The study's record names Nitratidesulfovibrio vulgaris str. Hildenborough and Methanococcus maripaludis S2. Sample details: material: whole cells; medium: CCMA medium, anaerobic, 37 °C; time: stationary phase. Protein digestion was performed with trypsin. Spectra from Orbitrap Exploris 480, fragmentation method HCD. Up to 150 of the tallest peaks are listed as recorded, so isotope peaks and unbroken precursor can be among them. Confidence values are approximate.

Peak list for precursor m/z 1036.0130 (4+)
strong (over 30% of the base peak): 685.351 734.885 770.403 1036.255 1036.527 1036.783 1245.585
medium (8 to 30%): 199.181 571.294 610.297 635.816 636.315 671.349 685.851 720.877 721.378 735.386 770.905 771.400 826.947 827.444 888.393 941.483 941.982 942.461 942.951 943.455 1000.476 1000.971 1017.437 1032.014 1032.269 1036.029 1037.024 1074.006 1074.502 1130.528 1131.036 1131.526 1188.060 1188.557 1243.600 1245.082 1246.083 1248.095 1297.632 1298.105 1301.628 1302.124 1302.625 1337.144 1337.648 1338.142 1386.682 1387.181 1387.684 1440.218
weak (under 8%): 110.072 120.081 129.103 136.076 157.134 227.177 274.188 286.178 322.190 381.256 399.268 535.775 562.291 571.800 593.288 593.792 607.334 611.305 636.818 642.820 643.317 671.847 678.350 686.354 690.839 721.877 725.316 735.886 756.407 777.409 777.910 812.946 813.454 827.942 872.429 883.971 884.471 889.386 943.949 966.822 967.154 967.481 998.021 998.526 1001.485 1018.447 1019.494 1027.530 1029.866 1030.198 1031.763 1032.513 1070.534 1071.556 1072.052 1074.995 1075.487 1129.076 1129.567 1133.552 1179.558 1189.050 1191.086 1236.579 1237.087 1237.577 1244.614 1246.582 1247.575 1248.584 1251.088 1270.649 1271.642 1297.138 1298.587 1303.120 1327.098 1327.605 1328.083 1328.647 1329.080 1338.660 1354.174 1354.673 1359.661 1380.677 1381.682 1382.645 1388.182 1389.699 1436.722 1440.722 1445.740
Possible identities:
1. AIHERYGDKAEVVAINDLFDAATNFHLLEYDTNYGR (confidence 99%)
Calculated monoisotopic mass: 4139.9977 Da
Precursor error: +6.1 ppm
Cleavages seen: 23 of 35
Protein: Glyceraldehyde-3-phosphate dehydrogenase (gap-1, Q72EL3)
Location: 21-56
Species: Nitratidesulfovibrio vulgaris
Residues whose order the peaks leave open: A1-H3, E4-R5, G7-D8, A21-F25, T32-R36
Ion assignments: 770.40 = b6; 1245.59 = y21²⁺ iso1; 685.35 = b12²⁺; 734.89 = b13²⁺; 1245.08 = y21²⁺; 1337.65 = y23²⁺ iso1; 1130.53 = y9; 1337.14 = y23²⁺; 735.39 = b13²⁺ iso1; 1302.12 = y22²⁺ iso1; 635.82 = b11²⁺; 685.85 = b12²⁺ iso1; 826.95 = b15²⁺; 1074.50 = y18²⁺ iso1; 1301.63 = y22²⁺; 1074.01 = y18²⁺; 827.44 = b15²⁺ iso1; 1246.08 = y21²⁺ iso2; 1387.18 = y24²⁺ iso1; 1338.14 = y23²⁺ iso2; 1131.53 = y9 iso1; 1188.56 = y20²⁺ iso1; 1302.63 = y22²⁺ iso2; 941.48 = b17²⁺; 943.46 = y16²⁺ iso1; 1243.60 = y10; 1032.01 = p-NH3⁴⁺ iso1; 1386.68 = y24²⁺; 942.46 = b8; 1017.44 = y8; 610.30 = y5; 571.29 = b10²⁺; 636.32 = b11²⁺ iso1; 1188.06 = y20²⁺; 941.98 = b17²⁺ iso1; 942.95 = y16²⁺; 1387.68 = y24²⁺ iso2; 1000.48 = y17²⁺; 199.18 = internal LL-CO; 888.39 = y7; 1032.27 = p-NH3⁴⁺ iso2; 771.40 = b6 iso1; 1000.97 = y17²⁺ iso1; 1075.00 = y18²⁺ iso2; 735.89 = b13²⁺ iso2; 110.07 = immonium H; 1380.68 = y11; 1031.76 = p-NH3⁴⁺; 998.02 = b18²⁺; 686.35 = b12²⁺ iso2; 1032.51 = p-NH3⁴⁺ iso3; 998.53 = b18²⁺ iso1; 1246.58 = y21²⁺ iso3; 1018.45 = y8 iso1; 827.94 = b15²⁺ iso2; 1381.68 = y11 iso1; 883.97 = b16²⁺; 1236.58 = y21-NH3²⁺; 227.18 = internal LL; 562.29 = b10-H2O²⁺; 120.08 = immonium F; 725.32 = y6; 1189.05 = y20²⁺ iso2; 157.13 = a2; 322.19 = b3; 1303.12 = y22²⁺ iso3; 136.08 = immonium Y; 1328.65 = y23-NH3²⁺; 690.84 = y11²⁺; 607.33 = b5; 535.78 = b9²⁺; 884.47 = b16²⁺ iso1; 636.82 = b11²⁺ iso2; 1129.08 = b20²⁺; 967.48 = b26³⁺ iso2; 943.95 = y16²⁺ iso2; 1071.56 = b19²⁺; 571.80 = b10²⁺ iso1; 1072.05 = b19²⁺ iso1; 611.31 = y5 iso1; 1237.09 = y21-NH3²⁺ iso1; 1270.65 = b11; 1070.53 = b9; 966.82 = b26³⁺; 1271.64 = b11 iso1; 1179.56 = y20-NH3²⁺; 1388.18 = y24²⁺ iso3; 967.15 = b26³⁺ iso1